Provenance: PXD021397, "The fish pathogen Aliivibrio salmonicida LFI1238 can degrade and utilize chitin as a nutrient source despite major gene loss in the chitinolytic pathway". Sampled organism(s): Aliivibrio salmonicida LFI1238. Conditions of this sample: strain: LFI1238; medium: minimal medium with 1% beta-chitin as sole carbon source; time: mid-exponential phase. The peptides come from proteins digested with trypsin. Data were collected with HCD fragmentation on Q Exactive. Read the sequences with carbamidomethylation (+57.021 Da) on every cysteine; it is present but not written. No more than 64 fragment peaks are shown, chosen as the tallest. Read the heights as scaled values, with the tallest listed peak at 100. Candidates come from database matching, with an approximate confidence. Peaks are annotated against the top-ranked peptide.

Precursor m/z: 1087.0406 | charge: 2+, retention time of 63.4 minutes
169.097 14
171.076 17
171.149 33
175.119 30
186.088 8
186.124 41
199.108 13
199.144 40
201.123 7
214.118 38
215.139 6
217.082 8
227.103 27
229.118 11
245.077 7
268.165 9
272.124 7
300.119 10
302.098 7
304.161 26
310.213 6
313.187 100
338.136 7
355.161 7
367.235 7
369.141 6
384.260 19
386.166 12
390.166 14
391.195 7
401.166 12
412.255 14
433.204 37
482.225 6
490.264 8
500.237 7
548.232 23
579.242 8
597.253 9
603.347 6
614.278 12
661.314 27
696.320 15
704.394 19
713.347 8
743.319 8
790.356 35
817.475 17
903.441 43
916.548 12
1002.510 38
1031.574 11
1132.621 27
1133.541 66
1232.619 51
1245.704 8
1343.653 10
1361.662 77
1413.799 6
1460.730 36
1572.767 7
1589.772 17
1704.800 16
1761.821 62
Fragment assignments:
* 171.15 = a2
* 175.12 = y1
* 186.12 = internal-VN-CO
* 199.14 = b2
* 201.12 = internal-EV-CO
* 214.12 = internal-VN
* 217.08 = internal-DE-CO
* 229.12 = internal-EV
* 245.08 = internal-DE
* 272.12 = internal-VGD
* 302.10 = internal-GDE
* 304.16 = y2
* 313.19 = b3
* 384.26 = a4
* 386.17 = internal-NVGD
* 401.17 = internal-VGDE
* 412.26 = b4
* 433.20 = y3
* 548.23 = y4
* 661.31 = y5
* 696.32 = b7-NH3
* 713.35 = b7
* 790.36 = y6
* 903.44 = y7
* 1002.51 = y8
* 1133.54 = y9
* 1232.62 = y10
* 1343.65 = y11-H2O
* 1361.66 = y11
* 1460.73 = y12
* 1589.77 = y13
* 1704.80 = y14
* 1761.82 = y15
Top hit: VVNVGDEVEVMVLEIDEER
P(correct): 99%
Modifications: none; Theoretical neutral mass: 2172.0620 Da; Bond coverage: 17 of 18; Protein match: 30S ribosomal protein S1 (rpsA, B6EIY0); Measured neutral mass: 2172.067 Da